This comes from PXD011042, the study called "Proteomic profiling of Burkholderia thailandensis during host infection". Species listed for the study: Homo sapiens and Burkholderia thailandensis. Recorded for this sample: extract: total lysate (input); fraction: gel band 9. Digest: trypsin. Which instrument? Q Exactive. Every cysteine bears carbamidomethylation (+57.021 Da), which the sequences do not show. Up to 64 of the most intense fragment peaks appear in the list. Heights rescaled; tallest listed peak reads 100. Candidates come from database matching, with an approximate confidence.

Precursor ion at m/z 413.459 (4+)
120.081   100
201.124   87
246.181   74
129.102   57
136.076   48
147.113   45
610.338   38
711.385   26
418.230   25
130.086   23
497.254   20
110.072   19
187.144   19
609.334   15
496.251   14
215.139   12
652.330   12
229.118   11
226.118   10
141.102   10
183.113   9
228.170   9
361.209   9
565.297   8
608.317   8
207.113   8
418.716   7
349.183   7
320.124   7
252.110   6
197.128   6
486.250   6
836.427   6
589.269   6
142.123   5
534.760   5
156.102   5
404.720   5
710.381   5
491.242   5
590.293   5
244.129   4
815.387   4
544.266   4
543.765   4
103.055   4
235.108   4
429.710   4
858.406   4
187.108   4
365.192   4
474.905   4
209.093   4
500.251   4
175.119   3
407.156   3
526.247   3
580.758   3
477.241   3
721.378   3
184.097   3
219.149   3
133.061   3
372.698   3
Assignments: 147.113 y1, 246.181 y2, 361.209 y3, 418.230 y4, 565.297 y5, 652.330 y6, 815.387 y7, 590.293 y10^2+, 474.905 y12^3+, 229.118 b2, 836.427 b7, 418.716 b7^2+, 500.251 b8^2+, 543.765 b9^2+, 129.102 y1-H2O, 130.086 y1-NH3, 228.170 y2-H2O, 491.242 b8-H2O^2+, 534.760 b9-H2O^2+, 201.124 a2, 207.113 int(SF-CO), 235.108 int(SF), 244.129 int(DK), 252.110 int(NH), 320.124 int(FGD), 365.192 int(LNH), 407.156 int(SFGD), 110.072 immonium H, 120.081 immonium F, 136.076 immonium Y, 544.266 b9^2+ isotope
Call: DLDKLNHYSFGDVK, probability 99%
Modified residues: none
Theoretical neutral mass: 1649.8049 Da
Matched intensity: 69%
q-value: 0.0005
Protein match: Alkyl hydroperoxide reductase C (C7S16_1087, A0AAW9CZJ1)
Taxon: Burkholderia thailandensis